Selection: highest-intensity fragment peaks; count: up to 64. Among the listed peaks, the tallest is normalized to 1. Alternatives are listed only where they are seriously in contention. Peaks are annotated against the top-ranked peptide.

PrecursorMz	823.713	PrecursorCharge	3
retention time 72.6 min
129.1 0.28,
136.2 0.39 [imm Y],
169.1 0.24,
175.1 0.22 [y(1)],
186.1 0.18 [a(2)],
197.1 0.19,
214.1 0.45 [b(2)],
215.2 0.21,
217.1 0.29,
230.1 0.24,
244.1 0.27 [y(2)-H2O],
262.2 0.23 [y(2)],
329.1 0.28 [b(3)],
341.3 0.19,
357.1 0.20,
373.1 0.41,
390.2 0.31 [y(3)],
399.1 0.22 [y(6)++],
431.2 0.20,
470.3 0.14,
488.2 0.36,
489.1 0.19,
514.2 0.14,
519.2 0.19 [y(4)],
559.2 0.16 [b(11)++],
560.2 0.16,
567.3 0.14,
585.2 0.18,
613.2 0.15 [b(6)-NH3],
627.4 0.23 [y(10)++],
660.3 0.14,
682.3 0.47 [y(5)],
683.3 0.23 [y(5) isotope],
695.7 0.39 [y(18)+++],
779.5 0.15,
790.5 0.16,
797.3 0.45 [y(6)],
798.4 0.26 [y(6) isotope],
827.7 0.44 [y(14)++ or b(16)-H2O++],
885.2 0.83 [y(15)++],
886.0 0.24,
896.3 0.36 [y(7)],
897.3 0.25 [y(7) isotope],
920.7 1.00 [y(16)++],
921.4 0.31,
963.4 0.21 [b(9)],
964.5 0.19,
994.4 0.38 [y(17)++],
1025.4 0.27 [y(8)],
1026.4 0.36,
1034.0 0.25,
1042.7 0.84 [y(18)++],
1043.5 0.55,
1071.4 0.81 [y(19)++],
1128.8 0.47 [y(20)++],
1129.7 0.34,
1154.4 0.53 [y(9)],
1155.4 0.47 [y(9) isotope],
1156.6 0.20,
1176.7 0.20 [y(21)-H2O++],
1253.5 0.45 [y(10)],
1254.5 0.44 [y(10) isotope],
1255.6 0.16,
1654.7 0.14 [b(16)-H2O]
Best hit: VNDGPFADFN[Ammonia-loss]GVVEEVDYEKSR
Confidence in the match: 70%
Observed mass: 2468.117 Da

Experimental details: The digesting enzyme was trypsin. The mass spectrometer used was Orbitrap Fusion, with HCD as the fragmentation method. Low-resolution MS/MS; allow 0.5 m/z on fragment masses.